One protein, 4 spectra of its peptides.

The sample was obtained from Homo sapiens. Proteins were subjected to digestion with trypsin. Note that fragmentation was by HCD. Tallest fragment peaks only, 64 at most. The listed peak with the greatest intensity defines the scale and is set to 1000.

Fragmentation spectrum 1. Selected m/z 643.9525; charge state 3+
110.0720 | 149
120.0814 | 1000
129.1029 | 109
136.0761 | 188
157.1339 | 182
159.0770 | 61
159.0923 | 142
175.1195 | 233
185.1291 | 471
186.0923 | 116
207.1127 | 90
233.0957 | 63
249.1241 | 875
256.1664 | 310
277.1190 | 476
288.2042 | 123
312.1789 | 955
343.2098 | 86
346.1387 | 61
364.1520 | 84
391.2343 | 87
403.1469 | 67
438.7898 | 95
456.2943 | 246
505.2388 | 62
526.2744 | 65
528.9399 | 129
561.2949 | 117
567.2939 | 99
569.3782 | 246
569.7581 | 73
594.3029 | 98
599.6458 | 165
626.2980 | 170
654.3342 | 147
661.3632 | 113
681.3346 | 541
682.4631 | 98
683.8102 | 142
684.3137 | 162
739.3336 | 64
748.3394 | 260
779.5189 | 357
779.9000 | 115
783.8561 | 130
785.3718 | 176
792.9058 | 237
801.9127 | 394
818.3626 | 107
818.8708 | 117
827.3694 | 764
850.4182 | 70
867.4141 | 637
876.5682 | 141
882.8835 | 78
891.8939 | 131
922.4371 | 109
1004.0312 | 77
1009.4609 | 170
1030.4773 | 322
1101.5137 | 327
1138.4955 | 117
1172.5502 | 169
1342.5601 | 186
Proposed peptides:
* FESAEDLESHMQVDHR: confident, 99%
Assigned peaks: 110.0720 = Imm-H, 120.0814 = Imm-F, 159.0770 = internal SA, 175.1195 = y1, 249.1241 = a2, 277.1190 = b2, 312.1789 = y2, 346.1387 = b3-H2O, 364.1520 = b3, 403.1469 = internal SAED, 505.2388 = y8++, 526.2744 = y4, 569.7581 = y9++, 626.2980 = y10++, 654.3342 = y5, 683.8102 = y11++, 684.3137 = y11++ 13C, 739.3336 = y12-H2O++, 748.3394 = y12++, 783.8561 = y13++, 785.3718 = y6, 818.3626 = y14-H2O++, 818.8708 = y14-H2O++ 13C, 827.3694 = y14++, 882.8835 = y15-H2O++, 891.8939 = y15++, 922.4371 = y7, 1009.4609 = y8, 1138.4955 = y9
Probable co-eluting peptide: IAAYWSQQYR, 2+, precursor 643.32. Ions: 185.1291 = b2, 256.1664 = b3, 594.3029 = y4, 681.3346 = y5, 867.4141 = y6, 1030.4773 = y7, 1101.5137 = y8, 1172.5502 = y9

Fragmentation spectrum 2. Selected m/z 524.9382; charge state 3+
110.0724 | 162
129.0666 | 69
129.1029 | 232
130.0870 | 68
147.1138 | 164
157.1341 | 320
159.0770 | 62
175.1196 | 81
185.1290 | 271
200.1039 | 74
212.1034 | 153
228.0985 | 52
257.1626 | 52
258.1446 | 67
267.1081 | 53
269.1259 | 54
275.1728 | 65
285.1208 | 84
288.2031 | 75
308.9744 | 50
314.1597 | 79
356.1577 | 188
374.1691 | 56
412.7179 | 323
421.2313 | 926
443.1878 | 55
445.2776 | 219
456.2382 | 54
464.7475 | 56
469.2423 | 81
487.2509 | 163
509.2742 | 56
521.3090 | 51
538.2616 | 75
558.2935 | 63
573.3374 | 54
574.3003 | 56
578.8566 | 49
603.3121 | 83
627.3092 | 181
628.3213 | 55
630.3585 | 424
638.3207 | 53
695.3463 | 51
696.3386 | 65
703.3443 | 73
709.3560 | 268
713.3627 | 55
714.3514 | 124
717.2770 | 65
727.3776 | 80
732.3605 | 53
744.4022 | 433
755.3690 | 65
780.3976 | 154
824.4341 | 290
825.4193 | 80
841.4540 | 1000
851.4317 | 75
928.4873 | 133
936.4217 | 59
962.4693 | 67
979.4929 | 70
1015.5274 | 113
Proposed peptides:
* LAGSSAASSPNGQGLQK: confident, 99%
Assigned peaks: 129.0666 = internal AG, 129.1029 = y1-H2O, 130.0870 = y1-NH3, 147.1138 = y1, 157.1341 = a2, 159.0770 = internal SA, 185.1290 = b2, 212.1034 = internal PN, 257.1626 = y2-H2O, 258.1446 = y2-NH3, 269.1259 = internal PNG, 275.1728 = y2, 356.1577 = internal SPNG, 412.7179 = y8-NH3++, 421.2313 = y8++, 445.2776 = y4, 456.2382 = y9-NH3++, 464.7475 = y9++, 469.2423 = b6-H2O, 487.2509 = b6, 558.2935 = b7, 573.3374 = y5, 627.3092 = b8-H2O, 630.3585 = y6, 714.3514 = b9-H2O, 727.3776 = y7-NH3, 732.3605 = b9, 744.4022 = y7, 824.4341 = y8-NH3, 841.4540 = y8, 928.4873 = y9, 1015.5274 = y10

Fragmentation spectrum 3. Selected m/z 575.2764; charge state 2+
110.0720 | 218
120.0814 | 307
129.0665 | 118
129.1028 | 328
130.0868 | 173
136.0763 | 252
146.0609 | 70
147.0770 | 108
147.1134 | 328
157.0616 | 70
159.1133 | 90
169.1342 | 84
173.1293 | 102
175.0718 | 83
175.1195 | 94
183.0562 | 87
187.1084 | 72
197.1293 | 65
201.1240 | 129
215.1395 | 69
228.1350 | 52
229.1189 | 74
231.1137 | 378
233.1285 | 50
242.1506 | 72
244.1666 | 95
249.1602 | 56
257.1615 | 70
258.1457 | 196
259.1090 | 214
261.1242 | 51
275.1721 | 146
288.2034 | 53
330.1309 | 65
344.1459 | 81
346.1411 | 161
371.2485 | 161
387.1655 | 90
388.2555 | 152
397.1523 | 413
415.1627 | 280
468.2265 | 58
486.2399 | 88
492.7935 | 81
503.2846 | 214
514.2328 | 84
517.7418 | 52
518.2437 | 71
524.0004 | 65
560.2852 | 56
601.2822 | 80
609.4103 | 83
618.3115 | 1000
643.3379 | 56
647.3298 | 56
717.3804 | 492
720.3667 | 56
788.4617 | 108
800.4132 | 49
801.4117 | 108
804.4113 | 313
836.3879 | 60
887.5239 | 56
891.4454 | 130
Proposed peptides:
* (pyro)-QFSSVDDLQK: confident, 99%
Assigned peaks: 120.0814 = Imm-F, 129.1028 = y1-H2O, 130.0868 = y1-NH3, 147.0770 = internal SS-CO, 147.1134 = y1, 157.0616 = internal SS-H2O, 159.1133 = internal SV-CO, 175.0718 = internal SS, 187.1084 = internal SV, 201.1240 = internal DL-CO, 229.1189 = internal DL, 231.1137 = a2, 242.1506 = internal LQ, 257.1615 = y2-H2O, 258.1457 = y2-NH3, 259.1090 = b2, 275.1721 = y2, 330.1309 = internal VDD, 344.1459 = internal DDL, 346.1411 = b3, 388.2555 = y3, 415.1627 = b4-H2O, 503.2846 = y4, 514.2328 = b5-H2O, 601.2822 = y5-NH3, 618.3115 = y5, 717.3804 = y6, 804.4113 = y7, 891.4454 = y8

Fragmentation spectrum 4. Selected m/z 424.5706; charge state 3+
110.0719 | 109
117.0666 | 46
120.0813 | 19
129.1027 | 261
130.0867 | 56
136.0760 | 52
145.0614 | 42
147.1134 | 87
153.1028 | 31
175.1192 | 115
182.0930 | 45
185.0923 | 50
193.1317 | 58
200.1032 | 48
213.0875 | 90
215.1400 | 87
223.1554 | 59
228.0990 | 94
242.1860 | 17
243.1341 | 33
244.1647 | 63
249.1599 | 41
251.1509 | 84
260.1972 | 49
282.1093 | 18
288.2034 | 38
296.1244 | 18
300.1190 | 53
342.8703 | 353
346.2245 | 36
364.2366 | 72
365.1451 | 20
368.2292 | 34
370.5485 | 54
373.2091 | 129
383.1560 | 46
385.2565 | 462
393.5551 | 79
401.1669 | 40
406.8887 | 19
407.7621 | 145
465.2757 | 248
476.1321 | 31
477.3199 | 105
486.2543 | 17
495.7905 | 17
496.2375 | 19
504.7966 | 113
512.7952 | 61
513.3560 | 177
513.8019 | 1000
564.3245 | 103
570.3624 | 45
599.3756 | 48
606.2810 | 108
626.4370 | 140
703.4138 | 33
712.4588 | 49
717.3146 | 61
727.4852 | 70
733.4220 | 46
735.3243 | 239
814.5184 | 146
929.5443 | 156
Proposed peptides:
* GSTPDSTLKPLR: confident, 99%
Assigned peaks: 117.0666 = a2, 145.0614 = b2, 175.1192 = y1, 185.0923 = internal PD-CO, 193.1317 = y3++, 213.0875 = internal PD, 215.1400 = internal TL, 228.0990 = b3-H2O, 242.1860 = internal LK, 282.1093 = internal PDS-H2O, 288.2034 = y2, 300.1190 = internal PDS, 342.8703 = y9+++, 368.2292 = y3-NH3, 385.2565 = y3, 401.1669 = internal STPD, 407.7621 = y7++, 465.2757 = y8++, 504.7966 = y9-H2O++, 513.3560 = y4, 513.8019 = y9++, 564.3245 = y10++, 626.4370 = y5, 727.4852 = y6, 814.5184 = y7, 929.5443 = y8

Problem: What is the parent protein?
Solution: Zinc finger protein 423 (ZNF423, Q2M1K9).

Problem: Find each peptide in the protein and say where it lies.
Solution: GSTPDSTLKPLR (381-392), QFSSVDDLQK (700-709), LAGSSAASSPNGQGLQK (1046-1062), FESAEDLESHMQVDHR (1129-1144).

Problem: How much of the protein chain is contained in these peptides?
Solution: Of the 1284 residues in the protein, the peptides cover 55, or 4%.